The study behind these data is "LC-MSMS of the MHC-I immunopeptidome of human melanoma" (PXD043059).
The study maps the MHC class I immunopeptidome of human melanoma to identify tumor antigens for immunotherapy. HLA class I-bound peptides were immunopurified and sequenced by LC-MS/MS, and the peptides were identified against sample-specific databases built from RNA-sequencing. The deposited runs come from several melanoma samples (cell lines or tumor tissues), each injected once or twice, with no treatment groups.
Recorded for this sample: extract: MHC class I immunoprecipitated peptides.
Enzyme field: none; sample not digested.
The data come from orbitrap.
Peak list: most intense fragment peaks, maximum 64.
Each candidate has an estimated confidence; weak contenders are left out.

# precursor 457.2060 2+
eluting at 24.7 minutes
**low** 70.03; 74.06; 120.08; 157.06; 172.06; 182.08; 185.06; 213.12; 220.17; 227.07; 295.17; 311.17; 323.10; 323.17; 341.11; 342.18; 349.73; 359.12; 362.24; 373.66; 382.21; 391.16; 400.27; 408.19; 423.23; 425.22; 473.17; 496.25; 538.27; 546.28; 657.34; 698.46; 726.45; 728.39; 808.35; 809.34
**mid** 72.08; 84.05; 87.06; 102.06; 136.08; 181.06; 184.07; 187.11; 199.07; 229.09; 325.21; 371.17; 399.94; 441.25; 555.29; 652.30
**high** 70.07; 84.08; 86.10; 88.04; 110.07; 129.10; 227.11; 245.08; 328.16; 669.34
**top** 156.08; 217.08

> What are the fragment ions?
y1 +H	156.08
y2 +A	227.11
y3 +T	328.16
y4 +L	441.25
y5 +N	555.29
y6 +N	669.34
b2 +DE	245.08
b3 +N	359.12
b4 +N	473.17
y4-H2O	423.23
y5-NH3	538.27
y6-NH3	652.30
b2-H2O	227.07
b3-H2O	341.11
a1	88.04
a2	217.08
int(NN)	229.09
int(NNL)	342.18
Imm-T	74.06
Imm-E-H2O	84.05
Imm-L/I	86.10
Imm-N	87.06
Imm-E	102.06
Imm-H	110.07

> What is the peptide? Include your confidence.
DENNLTAH (high)